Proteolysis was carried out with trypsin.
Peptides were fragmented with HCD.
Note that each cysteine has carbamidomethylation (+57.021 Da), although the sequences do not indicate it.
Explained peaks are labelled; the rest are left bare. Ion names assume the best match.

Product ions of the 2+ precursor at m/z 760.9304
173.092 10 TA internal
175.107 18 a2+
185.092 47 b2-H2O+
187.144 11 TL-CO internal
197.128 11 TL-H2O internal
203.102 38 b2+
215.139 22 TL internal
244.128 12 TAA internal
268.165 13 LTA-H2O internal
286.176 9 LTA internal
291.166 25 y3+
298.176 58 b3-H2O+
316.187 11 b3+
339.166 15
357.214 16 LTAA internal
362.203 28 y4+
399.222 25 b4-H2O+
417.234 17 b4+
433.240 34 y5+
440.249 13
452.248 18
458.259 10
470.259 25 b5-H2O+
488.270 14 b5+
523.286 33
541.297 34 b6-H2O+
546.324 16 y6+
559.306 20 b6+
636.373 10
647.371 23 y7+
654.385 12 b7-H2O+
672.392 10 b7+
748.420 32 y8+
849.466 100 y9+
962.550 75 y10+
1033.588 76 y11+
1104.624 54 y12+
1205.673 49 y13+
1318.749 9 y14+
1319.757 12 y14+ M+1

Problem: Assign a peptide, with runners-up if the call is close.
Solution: TTLTAAITTTLAASGK (99%)